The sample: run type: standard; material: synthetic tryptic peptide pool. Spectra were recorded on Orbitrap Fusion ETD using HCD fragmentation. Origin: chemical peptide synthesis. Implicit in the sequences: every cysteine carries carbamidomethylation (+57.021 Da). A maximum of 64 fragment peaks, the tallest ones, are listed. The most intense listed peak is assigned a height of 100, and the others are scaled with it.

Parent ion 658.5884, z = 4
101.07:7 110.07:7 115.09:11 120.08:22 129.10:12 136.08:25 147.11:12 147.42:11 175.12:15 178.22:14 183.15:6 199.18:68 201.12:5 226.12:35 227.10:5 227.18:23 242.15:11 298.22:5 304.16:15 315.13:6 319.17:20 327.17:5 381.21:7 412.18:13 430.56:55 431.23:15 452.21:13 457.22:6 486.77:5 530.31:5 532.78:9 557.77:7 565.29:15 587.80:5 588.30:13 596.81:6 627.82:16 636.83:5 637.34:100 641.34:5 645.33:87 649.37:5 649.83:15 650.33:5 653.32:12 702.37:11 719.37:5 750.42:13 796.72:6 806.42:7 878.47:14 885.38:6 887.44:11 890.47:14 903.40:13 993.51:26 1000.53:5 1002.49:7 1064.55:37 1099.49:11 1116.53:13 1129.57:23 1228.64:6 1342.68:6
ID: LIQM[Oxidation]THFLEVNPQADQLPHVER
Match probability: 99%
Modifications: oxidation on M4
Chemical formula: C116H183N33O35S
Calculated monoisotopic mass: 2630.3275 Da
Precursor error: -1.1 ppm
Cleavages seen: 14 of 21
Specificity: one end was not made by the enzyme
Order taken from the database: Q3-F7, P18-V20
Peak annotations: y5+ 637.34, y11++ 645.33, a2+ 199.18, y11+++ 430.56, y9+ 1064.55, internal PQ 226.12, y8+ 993.51, b9+ 1129.57, b2+ 227.18, Imm-F 120.08, y5++ 319.17, y2+ 304.16, y7-NH3++ 431.23, y1+ 175.12, b9++ 565.29, y7+ 878.47, y10-NH3++ 588.30, y6+ 750.42, internal PQAD 412.18, internal PQADQL 653.32, internal IQ 242.15, b7+ 887.44, y12++ 702.37, y9++ 532.78, Imm-H 110.07, Imm-Q 101.07, y10++ 596.81, b11+ 1342.68, b10+ 1228.64, internal QAD 315.13, y11-NH3++ 636.83, y10-H2O++ 587.80, b8+ 1000.53